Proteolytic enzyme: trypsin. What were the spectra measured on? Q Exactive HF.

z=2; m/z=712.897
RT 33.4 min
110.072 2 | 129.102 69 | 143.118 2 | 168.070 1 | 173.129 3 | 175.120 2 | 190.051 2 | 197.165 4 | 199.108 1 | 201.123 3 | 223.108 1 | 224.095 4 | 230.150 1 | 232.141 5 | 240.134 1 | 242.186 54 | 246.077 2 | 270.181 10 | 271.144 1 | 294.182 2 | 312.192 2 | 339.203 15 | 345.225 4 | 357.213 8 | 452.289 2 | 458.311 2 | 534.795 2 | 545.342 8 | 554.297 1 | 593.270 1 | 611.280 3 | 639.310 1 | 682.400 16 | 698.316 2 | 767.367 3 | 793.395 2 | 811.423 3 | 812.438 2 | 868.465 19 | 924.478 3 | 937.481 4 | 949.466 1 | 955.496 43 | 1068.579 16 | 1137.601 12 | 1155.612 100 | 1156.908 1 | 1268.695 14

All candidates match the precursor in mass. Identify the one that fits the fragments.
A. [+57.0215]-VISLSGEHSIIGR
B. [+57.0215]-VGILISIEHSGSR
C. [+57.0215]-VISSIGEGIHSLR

[+57.0215]-VISLSGEHSIIGR, labeled A.

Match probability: 0.85
Ion assignments: 175.120 -> y1; 232.141 -> y2; 345.225 -> y3; 458.311 -> y4; 545.342 -> y5; 682.400 -> y6; 868.465 -> y8; 955.496 -> y9; 1068.579 -> y10; 534.795 -> y10^2; 1155.612 -> y11; 1268.695 -> y12; 270.181 -> b2; 357.213 -> b3; 937.481 -> y9-H2O; 1137.601 -> y11-H2O; 339.203 -> b3-H2O; 452.289 -> b4-H2O; 949.466 -> b9-H2O; 129.102 -> a1; 242.186 -> a2; 173.129 -> internal-IS-CO; 201.123 -> internal-IS; 110.072 -> H immonium